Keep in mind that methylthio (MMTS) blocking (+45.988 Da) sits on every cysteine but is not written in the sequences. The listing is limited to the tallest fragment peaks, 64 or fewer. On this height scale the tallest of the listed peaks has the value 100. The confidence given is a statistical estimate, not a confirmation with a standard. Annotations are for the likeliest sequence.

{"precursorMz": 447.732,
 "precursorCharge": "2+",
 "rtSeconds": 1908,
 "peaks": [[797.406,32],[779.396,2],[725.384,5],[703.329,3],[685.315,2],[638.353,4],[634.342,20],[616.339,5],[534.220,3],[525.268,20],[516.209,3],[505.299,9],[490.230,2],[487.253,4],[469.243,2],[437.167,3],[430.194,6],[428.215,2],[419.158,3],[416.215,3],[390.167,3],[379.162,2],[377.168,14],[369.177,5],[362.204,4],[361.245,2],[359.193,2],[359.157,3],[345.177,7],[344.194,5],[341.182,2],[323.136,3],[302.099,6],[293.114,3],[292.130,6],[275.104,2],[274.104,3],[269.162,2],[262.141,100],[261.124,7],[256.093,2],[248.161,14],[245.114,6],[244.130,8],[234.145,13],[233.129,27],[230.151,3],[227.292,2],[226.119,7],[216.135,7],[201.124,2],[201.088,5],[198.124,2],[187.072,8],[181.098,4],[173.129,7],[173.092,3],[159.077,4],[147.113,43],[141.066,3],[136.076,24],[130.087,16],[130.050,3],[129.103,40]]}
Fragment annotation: {"y(1)": 147.113, "y(1)-H2O": 129.103, "y(7)": 797.406, "a(2)": 233.129, "Y immonium": 136.076, "y(6)": 634.342, "y(1)-NH3": 130.087, "y(2)": 248.161, "y(5)": 505.299, "b(2)": 261.124, "b(5)": 534.220, "b(3)": 390.167, "y(2)-H2O": 230.151, "int. YEGS": 437.167, "b(5)-H2O": 516.209, "int. EGS": 274.104, "y(7)-H2O": 779.396, "y(3)": 361.245, "int. EGS-H2O": 256.093, "int. GSIT": 359.193}
Proposed peptide: PYEGSITK - 99%
Intensity explained: 45% | Residues the ladder does not order: G4-S5

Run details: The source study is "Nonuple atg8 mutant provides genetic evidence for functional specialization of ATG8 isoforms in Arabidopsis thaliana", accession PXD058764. The sample material stems from Arabidopsis thaliana. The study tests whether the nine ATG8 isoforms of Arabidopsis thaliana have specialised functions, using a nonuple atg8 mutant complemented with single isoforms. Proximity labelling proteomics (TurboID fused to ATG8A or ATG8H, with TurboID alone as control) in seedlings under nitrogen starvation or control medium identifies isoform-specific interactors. The sample: strain: Col-0; material: seedlings, 7-day-old; extract: streptavidin pull-down of biotinylated proteins, on-bead trypsin digest. Protease for the digest: trypsin. The instrument was Orbitrap Exploris 480, and the fragmentation method was HCD.